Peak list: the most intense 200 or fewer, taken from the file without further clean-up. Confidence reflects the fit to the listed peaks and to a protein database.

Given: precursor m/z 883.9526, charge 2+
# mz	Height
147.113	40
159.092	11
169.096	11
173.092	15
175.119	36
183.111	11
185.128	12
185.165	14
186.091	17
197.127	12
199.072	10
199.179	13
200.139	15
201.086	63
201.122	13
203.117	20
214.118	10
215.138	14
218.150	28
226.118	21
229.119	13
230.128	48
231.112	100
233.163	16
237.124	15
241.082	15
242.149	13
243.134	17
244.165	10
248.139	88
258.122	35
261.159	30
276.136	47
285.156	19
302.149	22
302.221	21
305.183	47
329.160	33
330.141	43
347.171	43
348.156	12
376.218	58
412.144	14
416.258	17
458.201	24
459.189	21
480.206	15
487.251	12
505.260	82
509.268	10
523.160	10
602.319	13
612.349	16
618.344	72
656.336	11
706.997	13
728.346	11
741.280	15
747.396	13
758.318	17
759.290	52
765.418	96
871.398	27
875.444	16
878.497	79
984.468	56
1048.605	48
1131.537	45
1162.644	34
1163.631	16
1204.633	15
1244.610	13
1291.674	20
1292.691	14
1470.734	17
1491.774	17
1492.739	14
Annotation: 147.11 (y1+ +K); 218.15 (y2+ +A); 305.18 (y3+ +S); 376.22 (y4+ +A); 505.26 (y5+ +E); 618.34 (y6+ +L); 765.42 (y7+ +F); 878.50 (y8+ +L); 1048.61 (y10+ +GL); 1162.64 (y11+ +N); 1291.67 (y12+ +E); 1491.77 (y14+ +AE); 276.14 (b2+ +QF); 347.17 (b3+ +A); 200.14 (y2-H2O+); 201.12 (y2-NH3+); 487.25 (y5-H2O+); 747.40 (y7-H2O+); 258.12 (b2-H2O+); 329.16 (b3-H2O+); 330.14 (b3-NH3+); 458.20 (b4-H2O+); 459.19 (b4-NH3+); 758.32 (b7-H2O+); 759.29 (b7-NH3+); 871.40 (b8-H2O+); 984.47 (b9-H2O+); 1131.54 (b10-H2O+); 248.14 (a2+); 875.44 (parent-NH3++); 173.09 (int AE-CO); 201.09 (int AE); 215.14 (int LE-CO); 233.16 (int LF-CO); 243.13 (int LE); 261.16 (int LF); 285.16 (int NGL); 348.16 (int FAE)
Proposed peptide: QFAEENGLLFLEASAK - firm
Modifications: none
Calculated mass: 1765.8887 Da
Precursor error: +1.1 ppm
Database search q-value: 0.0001
Taxon: Homo sapiens
Measured neutral mass: 1765.891 Da

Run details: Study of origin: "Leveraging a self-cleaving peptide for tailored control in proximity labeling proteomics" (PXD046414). Species sampled: Homo sapiens. Conditions of this sample: material: cells; extract: streptavidin pull-down of biotinylated proteins. Proteins were digested with trypsin. Spectra were acquired on Q Exactive HF. Multiply charged fragments may be listed at their singly charged m/z, since the data were charge-deconvoluted.